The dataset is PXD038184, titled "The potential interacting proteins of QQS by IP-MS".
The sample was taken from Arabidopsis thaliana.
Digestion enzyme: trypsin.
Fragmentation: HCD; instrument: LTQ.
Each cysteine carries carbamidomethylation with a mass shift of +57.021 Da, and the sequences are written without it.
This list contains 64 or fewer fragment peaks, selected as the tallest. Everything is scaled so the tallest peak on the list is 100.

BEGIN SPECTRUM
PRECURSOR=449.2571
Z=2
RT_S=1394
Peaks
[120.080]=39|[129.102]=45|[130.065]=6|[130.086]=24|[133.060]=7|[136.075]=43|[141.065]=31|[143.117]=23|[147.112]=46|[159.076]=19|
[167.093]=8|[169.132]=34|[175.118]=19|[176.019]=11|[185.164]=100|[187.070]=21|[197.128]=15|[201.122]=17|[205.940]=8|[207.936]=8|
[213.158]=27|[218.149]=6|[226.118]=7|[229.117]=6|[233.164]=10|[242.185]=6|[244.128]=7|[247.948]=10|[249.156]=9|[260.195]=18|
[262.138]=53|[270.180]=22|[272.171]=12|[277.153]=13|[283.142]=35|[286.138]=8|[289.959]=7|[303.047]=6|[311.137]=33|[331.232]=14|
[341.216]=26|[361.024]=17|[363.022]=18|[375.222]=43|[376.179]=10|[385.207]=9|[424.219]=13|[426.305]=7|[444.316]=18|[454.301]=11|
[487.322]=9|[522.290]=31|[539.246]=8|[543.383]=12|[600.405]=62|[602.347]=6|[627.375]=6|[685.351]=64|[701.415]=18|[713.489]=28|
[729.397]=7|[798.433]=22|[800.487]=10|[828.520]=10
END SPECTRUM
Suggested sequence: VLYFLDK - near certain
Formula: C45H68N8O11; Backbone bonds with an ion: 6 of 6; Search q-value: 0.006; Order not shown by the fragments: none
Annotation: 120.080 imm(F) | 129.102 y(1)-H2O | 130.086 y(1)-NH3 | 136.075 imm(Y) | 147.112 y(1) | 185.164 a(2) | 213.158 b(2) | 244.128 y(2)-H2O | 262.138 y(2) | 375.222 y(3) | 424.219 int LYF | 522.290 y(4) | 539.246 int YFLD | 685.351 y(5) | 798.433 y(6)